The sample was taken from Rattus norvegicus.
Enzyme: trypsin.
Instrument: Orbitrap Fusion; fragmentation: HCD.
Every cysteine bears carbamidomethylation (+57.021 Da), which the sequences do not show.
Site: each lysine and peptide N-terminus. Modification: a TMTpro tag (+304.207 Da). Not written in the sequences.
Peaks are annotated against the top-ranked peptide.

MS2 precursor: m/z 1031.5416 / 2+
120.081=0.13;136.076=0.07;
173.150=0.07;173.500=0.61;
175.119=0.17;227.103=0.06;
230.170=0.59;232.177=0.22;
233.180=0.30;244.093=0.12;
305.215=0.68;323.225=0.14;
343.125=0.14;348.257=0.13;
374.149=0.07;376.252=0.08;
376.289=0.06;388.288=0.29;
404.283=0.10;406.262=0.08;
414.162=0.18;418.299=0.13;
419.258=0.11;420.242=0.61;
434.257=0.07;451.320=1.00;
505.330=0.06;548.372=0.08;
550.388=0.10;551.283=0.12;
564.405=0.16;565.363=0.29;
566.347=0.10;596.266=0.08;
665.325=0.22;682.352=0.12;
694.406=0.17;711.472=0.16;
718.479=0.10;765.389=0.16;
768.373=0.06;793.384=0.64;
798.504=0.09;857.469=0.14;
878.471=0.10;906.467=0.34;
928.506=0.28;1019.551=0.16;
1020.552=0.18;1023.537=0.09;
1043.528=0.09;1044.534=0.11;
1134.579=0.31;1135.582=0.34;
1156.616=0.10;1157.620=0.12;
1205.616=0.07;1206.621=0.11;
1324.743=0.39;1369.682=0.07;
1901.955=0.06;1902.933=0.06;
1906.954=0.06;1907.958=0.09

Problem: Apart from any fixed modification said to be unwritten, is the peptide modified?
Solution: No modification to report.

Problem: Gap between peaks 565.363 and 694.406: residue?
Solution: It works out to 129.043, which fits glutamate (E) (residue mass 129.043).

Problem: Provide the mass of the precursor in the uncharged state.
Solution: In daltons, 2061.069, from (m/z − 1.00728) × 2.

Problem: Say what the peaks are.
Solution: 451.320 -> y1, 565.363 -> y2, 694.406 -> y3, 857.469 -> y4, 928.506 -> y5, 1043.528 -> y6, 1156.616 -> y7, 420.242 -> b1, 551.283 -> b2, 665.325 -> b3, 793.384 -> b4, 906.467 -> b5, 1019.551 -> b6, 1134.579 -> b7, 1205.616 -> b8, 765.389 -> a4, 878.471 -> a5, 374.149 -> int. MNQ, 136.076 -> immonium Y, 305.215 -> tag ion, 1020.552 -> b6 13C, 1044.534 -> y6 13C, 1135.582 -> b7 13C, 1157.620 -> y7 13C, 1206.621 -> b8 13C

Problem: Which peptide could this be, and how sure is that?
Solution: DMNQILDAYENK - secure, 99%

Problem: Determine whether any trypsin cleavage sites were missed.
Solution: None present.

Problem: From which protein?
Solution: Tryptophan--tRNA ligase, cytoplasmic (Wars1, Q6P7B0), residues 146 to 157 (not unique: other genes encoding it, 1).